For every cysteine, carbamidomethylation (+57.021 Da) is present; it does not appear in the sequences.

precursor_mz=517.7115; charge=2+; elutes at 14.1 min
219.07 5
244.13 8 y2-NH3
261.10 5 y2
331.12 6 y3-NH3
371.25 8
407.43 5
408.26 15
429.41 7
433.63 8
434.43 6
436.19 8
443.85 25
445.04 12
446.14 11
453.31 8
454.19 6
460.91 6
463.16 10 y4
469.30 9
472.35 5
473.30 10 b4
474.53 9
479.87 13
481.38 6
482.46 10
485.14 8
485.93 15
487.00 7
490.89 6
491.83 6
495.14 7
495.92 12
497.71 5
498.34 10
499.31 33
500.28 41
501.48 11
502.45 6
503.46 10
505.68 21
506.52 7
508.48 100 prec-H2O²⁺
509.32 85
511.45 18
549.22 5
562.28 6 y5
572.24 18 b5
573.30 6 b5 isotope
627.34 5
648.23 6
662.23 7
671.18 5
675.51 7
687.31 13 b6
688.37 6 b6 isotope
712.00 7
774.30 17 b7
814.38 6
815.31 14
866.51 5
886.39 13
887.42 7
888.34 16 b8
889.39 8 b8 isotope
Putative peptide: HGYDVDSNQ (confidence 99%)
Elemental formula: C42H59N13O18 | Share of listed intensity explained: 28% | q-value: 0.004 | Measured neutral mass: 1033.408 Da

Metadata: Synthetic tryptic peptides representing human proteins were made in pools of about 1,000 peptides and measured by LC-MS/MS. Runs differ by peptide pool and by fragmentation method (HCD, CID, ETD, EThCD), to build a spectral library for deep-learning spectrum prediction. Conditions of this sample: run type: standard; material: synthetic tryptic peptide pool. How were the spectra acquired? On Orbitrap Fusion ETD, using CID. Fragment tolerance: 0.5 m/z. The peptides are synthetic standards.